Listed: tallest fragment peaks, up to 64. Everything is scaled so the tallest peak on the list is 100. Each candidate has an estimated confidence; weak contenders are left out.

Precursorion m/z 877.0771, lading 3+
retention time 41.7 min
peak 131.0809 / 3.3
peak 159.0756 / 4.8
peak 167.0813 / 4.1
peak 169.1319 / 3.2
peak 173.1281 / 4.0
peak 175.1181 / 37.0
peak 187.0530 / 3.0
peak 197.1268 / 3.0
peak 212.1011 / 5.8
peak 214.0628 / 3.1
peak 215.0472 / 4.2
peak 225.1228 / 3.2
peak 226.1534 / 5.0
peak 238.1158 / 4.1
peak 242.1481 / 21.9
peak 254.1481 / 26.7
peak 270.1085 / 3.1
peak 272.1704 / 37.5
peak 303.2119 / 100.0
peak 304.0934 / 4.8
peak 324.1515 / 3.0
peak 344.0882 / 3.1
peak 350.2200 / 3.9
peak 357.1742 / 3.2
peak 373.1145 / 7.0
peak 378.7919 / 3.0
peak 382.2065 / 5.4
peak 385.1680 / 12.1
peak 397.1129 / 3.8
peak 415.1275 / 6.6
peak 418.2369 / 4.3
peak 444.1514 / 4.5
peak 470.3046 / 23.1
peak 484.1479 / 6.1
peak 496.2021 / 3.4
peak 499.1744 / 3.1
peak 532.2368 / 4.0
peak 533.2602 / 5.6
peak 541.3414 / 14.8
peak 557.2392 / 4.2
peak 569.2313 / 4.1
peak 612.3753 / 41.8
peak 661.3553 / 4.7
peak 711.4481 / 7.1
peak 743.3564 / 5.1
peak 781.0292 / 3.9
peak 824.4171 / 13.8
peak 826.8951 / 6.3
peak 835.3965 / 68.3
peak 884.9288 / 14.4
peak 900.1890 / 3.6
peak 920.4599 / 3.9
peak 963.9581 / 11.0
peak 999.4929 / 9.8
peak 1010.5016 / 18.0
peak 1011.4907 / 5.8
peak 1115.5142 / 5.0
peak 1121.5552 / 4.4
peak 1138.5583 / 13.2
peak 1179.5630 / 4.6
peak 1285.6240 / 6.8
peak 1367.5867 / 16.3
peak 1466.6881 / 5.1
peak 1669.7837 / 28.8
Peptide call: TLQC[Carbamidomethyl]EASAVPSAEFQWYKDDKR
Confidence: 99%
Modifications: carbamidomethylation on C4 | Intensity explained: 56% | Backbone bonds with an ion: 15 of 21 | Observed mass: 2628.209 Da | Stretches of unproven order: T1-E5, P10-S11, A12-E13
Fragment matches:
y2	303.2119
y13(2+)	835.3965
y1	175.1181
y13	1669.7837
int LQ	242.1481
y7	1010.5016
y14(2+)	884.9288
y6	824.4171
y8	1138.5583
int PSAE	385.1680
y16(2+)	963.9581
y17(2+)	999.4929
y9	1285.6240
y13-17(2+)	826.8951
y4	533.2602
y11(2+)	743.3564
int AS	159.0756
y5	661.3553
y3	418.2369
int PSAEF	532.2368
y15(2+)	920.4599
int AS-28	131.0809
b2-18	197.1268

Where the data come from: The sample was prepared from Homo sapiens. These are HCD spectra.